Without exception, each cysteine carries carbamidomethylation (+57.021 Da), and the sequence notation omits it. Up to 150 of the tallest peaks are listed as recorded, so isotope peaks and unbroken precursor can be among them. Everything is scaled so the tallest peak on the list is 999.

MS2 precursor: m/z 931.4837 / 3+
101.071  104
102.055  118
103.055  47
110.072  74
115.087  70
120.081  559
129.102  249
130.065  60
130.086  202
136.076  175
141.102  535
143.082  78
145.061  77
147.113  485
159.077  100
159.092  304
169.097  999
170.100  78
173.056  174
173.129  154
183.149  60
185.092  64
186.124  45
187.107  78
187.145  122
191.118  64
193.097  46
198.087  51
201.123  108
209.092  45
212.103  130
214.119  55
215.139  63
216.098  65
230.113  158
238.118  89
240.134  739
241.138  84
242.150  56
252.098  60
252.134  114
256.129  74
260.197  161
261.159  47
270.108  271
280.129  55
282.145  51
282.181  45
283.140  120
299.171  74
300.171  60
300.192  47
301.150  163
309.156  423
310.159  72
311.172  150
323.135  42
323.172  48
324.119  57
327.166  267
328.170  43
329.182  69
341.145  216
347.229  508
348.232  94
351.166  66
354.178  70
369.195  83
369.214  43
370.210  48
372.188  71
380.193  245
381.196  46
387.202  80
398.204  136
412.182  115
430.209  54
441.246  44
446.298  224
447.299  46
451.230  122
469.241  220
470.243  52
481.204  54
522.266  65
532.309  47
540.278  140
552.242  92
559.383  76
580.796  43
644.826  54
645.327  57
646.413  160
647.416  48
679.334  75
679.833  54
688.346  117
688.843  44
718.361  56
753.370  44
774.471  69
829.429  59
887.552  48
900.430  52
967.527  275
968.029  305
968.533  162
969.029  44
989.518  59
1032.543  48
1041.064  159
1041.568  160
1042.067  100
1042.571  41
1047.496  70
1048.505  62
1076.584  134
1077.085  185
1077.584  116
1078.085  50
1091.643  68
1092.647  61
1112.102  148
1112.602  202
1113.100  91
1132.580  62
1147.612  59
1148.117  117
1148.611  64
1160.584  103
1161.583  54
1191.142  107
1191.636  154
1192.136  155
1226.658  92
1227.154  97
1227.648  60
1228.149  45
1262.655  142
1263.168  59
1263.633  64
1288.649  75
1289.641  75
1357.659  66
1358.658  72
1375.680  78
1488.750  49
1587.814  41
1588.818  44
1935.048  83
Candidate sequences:
1) (carb)-EPAASAAAFPSQRTSWGFLQSLVSIK - 99%
Elemental formula: C126H194N34O38
Calculated mass: 2791.4293 Da
Mass error: -0.0 ppm
Cleavages seen: 18 of 25
Species: Homo sapiens
Observed mass: 2791.429 Da
Peak annotations: 101.071 = imm. Q, 102.055 = imm. E, 120.081 = imm. F, 129.102 = y1-H2O, 130.086 = y1-NH3, 145.061 = a1, 147.113 = y1, 159.092 = imm. W, 173.056 = b1, 212.103 = internal AAS-H2O, 214.119 = internal AAA, 215.139 = y4-NH3(2+), 230.113 = internal AAS, 240.134 = internal PAA, 241.138 = internal PAA M+1, 252.098 = b2-H2O, 260.197 = y2, 270.108 = b2, 282.181 = internal SLV-H2O, 300.192 = internal SLV, 301.150 = internal AASA, 311.172 = internal LQS-H2O, 323.135 = b3-H2O, 327.166 = internal PAAS, 328.170 = internal PAAS M+1, 329.182 = internal LQS, 341.145 = b3, 347.229 = y3, 348.232 = y3 M+1, 387.202 = internal AAFP, 398.204 = internal PAASA, 412.182 = b4, 446.298 = y4, 447.299 = y4 M+1, 469.241 = internal PAASAA, 470.243 = internal PAASAA M+1, 481.204 = b5-H2O, 552.242 = b6-H2O, 559.383 = y5, 646.413 = y6, 647.416 = y6 M+1, 774.471 = y7, 887.552 = y8, 967.527 = y17(2+), 968.029 = y17(2+) M+1, 968.533 = y17(2+) M+2, 969.029 = y17(2+) M+3, 1032.543 = y18-NH3(2+), 1041.064 = y18(2+), 1041.568 = y18(2+) M+1, 1042.067 = y18(2+) M+2, 1042.571 = y18(2+) M+3, 1076.584 = y19(2+), 1077.085 = y19(2+) M+1, 1077.584 = y19(2+) M+2, 1078.085 = y19(2+) M+3, 1091.643 = y10, 1092.647 = y10 M+1, 1112.102 = y20(2+), 1112.602 = y20(2+) M+1, 1113.100 = y20(2+) M+2, 1147.612 = y21(2+), 1148.117 = y21(2+) M+1, 1148.611 = y21(2+) M+2, 1191.142 = y22(2+), 1191.636 = y22(2+) M+1, 1192.136 = y22(2+) M+2, 1226.658 = y23(2+), 1227.154 = y23(2+) M+1, 1227.648 = y23(2+) M+2, 1228.149 = y23(2+) M+3

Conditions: This sample is of Homo sapiens origin. The sample: material: cells; method: Q Exactive LC-MS/MS. Acquired with HCD fragmentation.